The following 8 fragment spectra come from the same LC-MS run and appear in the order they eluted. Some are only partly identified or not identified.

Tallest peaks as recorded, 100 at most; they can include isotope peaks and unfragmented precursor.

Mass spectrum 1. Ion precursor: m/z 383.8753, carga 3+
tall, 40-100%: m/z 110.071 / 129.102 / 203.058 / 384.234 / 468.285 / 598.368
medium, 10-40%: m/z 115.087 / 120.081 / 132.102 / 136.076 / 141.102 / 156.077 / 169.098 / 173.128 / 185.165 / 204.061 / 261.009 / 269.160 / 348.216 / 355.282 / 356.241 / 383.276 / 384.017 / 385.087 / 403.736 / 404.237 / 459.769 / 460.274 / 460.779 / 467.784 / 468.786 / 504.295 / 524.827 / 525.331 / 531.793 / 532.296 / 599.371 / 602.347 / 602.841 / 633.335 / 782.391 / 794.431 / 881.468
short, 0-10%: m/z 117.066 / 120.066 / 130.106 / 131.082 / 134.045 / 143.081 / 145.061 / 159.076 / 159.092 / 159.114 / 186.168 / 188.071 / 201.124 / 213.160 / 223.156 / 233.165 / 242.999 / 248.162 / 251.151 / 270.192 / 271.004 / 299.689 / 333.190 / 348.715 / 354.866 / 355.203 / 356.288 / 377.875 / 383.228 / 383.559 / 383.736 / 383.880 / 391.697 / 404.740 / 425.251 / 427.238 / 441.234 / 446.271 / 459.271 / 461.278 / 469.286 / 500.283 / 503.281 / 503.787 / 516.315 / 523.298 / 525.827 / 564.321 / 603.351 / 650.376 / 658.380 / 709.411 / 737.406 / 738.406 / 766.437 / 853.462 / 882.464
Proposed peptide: SGSHRSLGVHL
Probability correct: 98%
Annotation: 110.071 (immonium H); 117.066 (a2); 132.102 (y1); 145.061 (b2); 251.151 (y2-18); 269.160 (y2); 354.866 (y10^3); 355.203 (y10^3 isotope); 377.875 (precursor-18^3); 391.697 (b8^2); 425.251 (y4); 441.234 (b9^2); 459.769 (y8^2); 460.274 (y8^2 isotope); 503.281 (y9^2); 503.787 (y9^2 isotope); 531.793 (y10^2); 532.296 (y10^2 isotope); 782.391 (b8); 853.462 (a9); 881.468 (b9); 882.464 (b9 isotope)

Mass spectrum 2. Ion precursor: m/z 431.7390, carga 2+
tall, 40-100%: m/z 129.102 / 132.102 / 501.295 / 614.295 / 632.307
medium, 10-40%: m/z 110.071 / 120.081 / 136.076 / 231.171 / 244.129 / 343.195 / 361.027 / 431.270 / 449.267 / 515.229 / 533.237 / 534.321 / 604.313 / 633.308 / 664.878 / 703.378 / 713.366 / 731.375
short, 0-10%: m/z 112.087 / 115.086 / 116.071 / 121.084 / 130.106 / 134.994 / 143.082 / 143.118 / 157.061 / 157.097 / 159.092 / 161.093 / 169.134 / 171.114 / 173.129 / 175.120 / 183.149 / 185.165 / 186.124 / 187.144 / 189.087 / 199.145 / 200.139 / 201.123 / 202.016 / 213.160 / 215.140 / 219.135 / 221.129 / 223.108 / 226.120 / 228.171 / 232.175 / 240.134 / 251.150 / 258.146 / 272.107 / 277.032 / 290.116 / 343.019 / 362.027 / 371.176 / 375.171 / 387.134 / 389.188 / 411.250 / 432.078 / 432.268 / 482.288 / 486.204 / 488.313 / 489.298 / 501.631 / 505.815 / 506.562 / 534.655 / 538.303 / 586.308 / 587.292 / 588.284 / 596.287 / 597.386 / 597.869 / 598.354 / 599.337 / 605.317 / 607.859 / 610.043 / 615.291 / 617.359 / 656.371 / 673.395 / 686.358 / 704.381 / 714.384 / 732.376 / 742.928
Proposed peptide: KDMGTVVL
Probability correct: 85%
Annotation: 132.102 (y1); 213.160 (y2-18); 226.120 (b2-18); 231.171 (y2); 232.175 (y2 isotope); 240.134 (int(GTV-18)); 244.129 (b2); 258.146 (int(GTV)); 272.107 (int(MGT-18)); 290.116 (int(MGT)); 375.171 (b3); 389.188 (int(MGTV)); 488.313 (y5); 515.229 (b5-18); 533.237 (b5); 604.313 (a6); 605.317 (a6 isotope); 614.295 (b6-18); 632.307 (b6); 633.308 (b6 isotope); 703.378 (a7); 704.381 (a7 isotope); 713.366 (b7-18); 731.375 (b7); 732.376 (b7 isotope)

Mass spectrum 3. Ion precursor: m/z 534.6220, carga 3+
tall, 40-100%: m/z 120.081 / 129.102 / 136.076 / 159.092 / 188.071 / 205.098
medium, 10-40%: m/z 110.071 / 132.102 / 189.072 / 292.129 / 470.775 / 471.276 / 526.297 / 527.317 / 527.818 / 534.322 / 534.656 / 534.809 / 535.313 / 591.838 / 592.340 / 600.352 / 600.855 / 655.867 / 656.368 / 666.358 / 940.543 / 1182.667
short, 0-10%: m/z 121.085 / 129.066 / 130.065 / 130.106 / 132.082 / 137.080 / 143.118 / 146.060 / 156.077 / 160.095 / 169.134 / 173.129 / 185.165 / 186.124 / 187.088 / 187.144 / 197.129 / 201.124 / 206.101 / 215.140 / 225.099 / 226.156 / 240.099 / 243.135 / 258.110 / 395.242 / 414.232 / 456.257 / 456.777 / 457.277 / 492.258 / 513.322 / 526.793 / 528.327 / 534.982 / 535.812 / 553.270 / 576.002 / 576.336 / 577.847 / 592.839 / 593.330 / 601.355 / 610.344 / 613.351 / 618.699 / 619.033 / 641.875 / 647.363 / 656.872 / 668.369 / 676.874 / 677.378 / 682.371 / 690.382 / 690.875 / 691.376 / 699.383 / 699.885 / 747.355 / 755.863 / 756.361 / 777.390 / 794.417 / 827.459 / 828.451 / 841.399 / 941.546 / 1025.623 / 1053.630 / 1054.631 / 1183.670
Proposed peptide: MGPKGRTVIIEQSW
Probability correct: 90%
Annotation: 159.092 (immonium W); 160.095 (immonium W isotope); 187.088 (y1-18); 205.098 (y1); 206.101 (y1 isotope); 292.129 (y2); 414.232 (b8^2); 470.775 (b9^2); 471.276 (b9^2 isotope); 527.317 (b10^2); 527.818 (b10^2 isotope); 591.838 (b11^2); 592.340 (b11^2 isotope); 592.839 (b11^2 2nd isotope); 655.867 (b12^2); 656.368 (b12^2 isotope); 656.872 (b12^2 2nd isotope); 690.382 (b13-18^2); 690.875 (b13-17^2); 691.376 (b13-17^2 isotope); 699.383 (b13^2); 699.885 (b13^2 isotope); 827.459 (b8); 940.543 (b9); 941.546 (b9 isotope); 1053.630 (b10); 1054.631 (b10 isotope); 1182.667 (b11); 1183.670 (b11 isotope)

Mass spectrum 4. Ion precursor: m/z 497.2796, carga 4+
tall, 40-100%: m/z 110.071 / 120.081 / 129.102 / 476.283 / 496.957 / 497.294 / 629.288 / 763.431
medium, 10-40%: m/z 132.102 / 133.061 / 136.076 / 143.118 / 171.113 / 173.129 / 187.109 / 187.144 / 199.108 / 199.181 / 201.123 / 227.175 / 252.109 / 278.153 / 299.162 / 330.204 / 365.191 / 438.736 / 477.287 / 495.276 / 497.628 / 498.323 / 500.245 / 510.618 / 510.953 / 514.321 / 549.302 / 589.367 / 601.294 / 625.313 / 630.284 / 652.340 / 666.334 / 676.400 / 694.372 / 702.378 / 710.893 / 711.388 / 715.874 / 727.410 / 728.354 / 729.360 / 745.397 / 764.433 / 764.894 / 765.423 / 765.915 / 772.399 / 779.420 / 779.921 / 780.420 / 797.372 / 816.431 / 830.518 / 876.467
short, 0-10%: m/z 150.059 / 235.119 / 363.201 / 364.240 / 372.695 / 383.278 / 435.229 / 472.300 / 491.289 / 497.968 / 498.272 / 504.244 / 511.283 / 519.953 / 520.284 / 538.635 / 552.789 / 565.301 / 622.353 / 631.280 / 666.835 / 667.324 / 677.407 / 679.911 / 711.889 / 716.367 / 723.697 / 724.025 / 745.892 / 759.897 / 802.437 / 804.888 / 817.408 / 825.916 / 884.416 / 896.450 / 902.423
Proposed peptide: LLHMLKDDRLGQHVPTL
Probability correct: 95%
Annotation: 110.071 (immonium H); 132.102 (y1); 199.181 (a2); 227.175 (b2); 330.204 (y3); 364.240 (b3); 495.276 (b4); 519.953 (b13^3); 520.284 (b13^3 isotope); 702.378 (b12-17^2); 710.893 (b12^2); 711.388 (b12^2 isotope); 711.889 (b12^2 2nd isotope); 779.420 (b13^2); 779.921 (b13^2 isotope); 780.420 (b13^2 2nd isotope)

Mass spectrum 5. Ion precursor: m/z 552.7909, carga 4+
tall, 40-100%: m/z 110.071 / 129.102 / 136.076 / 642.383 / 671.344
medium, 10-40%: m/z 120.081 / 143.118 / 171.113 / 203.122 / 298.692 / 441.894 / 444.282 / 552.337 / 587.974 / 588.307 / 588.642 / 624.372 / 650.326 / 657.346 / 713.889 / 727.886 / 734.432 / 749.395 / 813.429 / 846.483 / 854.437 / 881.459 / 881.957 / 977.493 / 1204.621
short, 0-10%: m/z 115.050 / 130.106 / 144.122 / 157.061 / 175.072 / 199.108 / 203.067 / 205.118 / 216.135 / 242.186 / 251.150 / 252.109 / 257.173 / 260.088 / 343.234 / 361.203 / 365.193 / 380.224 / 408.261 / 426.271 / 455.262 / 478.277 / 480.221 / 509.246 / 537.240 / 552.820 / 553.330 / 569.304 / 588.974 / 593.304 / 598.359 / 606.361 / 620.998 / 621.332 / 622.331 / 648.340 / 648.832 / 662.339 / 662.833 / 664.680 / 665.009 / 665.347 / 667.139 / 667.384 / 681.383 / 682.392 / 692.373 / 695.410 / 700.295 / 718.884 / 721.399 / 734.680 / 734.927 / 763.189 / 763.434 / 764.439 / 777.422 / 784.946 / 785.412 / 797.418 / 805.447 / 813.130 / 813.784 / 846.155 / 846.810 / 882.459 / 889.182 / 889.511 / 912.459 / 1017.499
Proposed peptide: unidentified
Some peaks fit a peptide that may have been co-isolated: KLTTPTYGDLNHLVS/3 at m/z 553.63, with 205.118 (y2); 242.186 (b2); 343.234 (b3); 444.282 (b4); 455.262 (y4); 569.304 (y5); 642.383 (b6); 682.392 (y6); 797.418 (y7); 805.447 (b7); 854.437 (y8); 977.493 (b9); 1017.499 (y9); 1204.621 (b11)

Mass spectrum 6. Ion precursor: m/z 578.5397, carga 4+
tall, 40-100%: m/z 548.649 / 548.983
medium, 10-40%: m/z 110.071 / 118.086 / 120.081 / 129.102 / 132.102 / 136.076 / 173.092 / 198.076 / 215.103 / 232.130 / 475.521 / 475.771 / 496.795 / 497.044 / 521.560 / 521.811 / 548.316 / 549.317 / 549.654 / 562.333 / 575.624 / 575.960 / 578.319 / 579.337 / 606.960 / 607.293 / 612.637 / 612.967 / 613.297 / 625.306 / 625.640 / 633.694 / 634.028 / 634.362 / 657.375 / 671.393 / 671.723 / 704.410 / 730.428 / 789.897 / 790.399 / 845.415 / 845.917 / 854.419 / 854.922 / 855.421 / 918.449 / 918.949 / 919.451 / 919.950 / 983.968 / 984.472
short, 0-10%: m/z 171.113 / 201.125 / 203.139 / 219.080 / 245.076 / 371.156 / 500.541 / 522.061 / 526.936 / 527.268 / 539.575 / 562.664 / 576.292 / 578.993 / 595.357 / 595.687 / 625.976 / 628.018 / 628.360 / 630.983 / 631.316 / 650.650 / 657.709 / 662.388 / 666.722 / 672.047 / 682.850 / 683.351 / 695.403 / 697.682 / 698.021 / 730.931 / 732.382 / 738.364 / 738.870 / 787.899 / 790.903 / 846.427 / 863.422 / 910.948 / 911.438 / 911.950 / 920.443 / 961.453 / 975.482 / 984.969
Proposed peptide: AAVFRGRMSMKEVDEQMLNV
Probability correct: 90%
Annotation: 118.086 (y1); 120.081 (immonium F); 215.103 (y2-17); 232.130 (y2); 526.936 (b14^3); 527.268 (b14^3 isotope); 612.637 (b16^3); 612.967 (b16^3 isotope); 613.297 (b16^3 2nd isotope); 682.850 (b12^2); 683.351 (b12^2 isotope); 732.382 (b13^2); 789.897 (b14^2); 790.399 (b14^2 isotope); 790.903 (b14^2 2nd isotope); 845.415 (b15-18^2); 845.917 (b15-18^2 isotope); 854.419 (b15^2); 854.922 (b15^2 isotope); 855.421 (b15^2 2nd isotope); 918.449 (b16^2); 918.949 (b16^2 isotope); 919.451 (b16^2 2nd isotope); 919.950 (b16^2 3rd isotope); 983.968 (b17^2); 984.472 (b17^2 isotope); 984.969 (b17^2 2nd isotope)

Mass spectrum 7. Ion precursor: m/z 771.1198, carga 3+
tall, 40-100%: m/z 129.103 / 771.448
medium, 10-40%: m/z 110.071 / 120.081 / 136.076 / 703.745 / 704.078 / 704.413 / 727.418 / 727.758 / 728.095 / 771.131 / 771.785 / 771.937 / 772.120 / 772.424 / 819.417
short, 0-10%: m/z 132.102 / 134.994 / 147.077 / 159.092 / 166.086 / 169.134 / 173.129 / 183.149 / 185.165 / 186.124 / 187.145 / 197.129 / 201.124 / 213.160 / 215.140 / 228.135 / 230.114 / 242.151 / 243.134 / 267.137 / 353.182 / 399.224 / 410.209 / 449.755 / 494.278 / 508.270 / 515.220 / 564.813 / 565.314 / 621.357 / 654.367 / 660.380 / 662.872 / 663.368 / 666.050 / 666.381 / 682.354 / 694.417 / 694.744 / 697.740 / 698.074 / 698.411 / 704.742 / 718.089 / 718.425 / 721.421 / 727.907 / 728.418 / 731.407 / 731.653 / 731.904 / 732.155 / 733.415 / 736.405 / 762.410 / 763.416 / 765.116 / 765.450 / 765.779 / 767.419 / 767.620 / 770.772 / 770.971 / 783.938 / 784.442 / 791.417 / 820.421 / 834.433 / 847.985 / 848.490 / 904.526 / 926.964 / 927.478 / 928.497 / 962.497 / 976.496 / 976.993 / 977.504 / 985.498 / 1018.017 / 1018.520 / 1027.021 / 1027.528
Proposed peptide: RNEDVQLRLNSIKKLSTIAL
Probability correct: 30%
Close rivals: PQSPPRAAGAPRPRLLLRTGSL (5%)
Annotation for the first candidate: 132.102 (y1); 515.220 (b4); 765.116 (precursor-18^3); 765.450 (precursor-18^3 isotope); 765.779 (precursor-18^3 2nd isotope); 783.938 (b13^2); 784.442 (b13^2 isotope); 847.985 (b14^2); 848.490 (b14^2 isotope); 904.526 (b15^2)

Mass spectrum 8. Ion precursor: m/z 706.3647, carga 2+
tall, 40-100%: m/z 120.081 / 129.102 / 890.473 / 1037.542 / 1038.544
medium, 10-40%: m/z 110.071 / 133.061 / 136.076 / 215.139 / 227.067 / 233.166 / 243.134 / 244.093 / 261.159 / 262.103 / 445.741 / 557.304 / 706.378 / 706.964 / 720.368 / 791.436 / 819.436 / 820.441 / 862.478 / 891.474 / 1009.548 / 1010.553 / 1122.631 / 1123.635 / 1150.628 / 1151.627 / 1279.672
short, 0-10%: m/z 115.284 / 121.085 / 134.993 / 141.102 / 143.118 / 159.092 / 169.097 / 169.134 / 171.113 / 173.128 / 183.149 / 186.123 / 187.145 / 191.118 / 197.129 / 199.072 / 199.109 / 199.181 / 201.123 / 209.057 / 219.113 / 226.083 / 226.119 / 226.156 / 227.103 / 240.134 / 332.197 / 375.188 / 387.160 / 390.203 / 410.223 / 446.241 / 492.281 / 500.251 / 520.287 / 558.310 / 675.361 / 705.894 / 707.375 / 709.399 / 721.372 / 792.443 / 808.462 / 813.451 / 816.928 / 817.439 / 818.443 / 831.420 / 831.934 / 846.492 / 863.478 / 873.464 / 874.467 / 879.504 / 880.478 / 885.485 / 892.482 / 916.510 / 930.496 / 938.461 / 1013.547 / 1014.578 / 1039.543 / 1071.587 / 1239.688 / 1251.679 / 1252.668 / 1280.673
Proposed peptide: no peptide assigned

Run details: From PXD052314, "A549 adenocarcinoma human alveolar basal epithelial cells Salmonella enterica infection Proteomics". Organisms in this study: Escherichia coli and Homo sapiens. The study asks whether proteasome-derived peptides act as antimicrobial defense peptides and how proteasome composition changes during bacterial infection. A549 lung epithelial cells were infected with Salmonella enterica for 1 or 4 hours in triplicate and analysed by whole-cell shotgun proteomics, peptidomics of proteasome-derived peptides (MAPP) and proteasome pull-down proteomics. Recorded for this sample: strain: A549; material: cells. Enzyme field: none; sample not digested. Instrument = Orbitrap Exploris 480; fragmentation = HCD.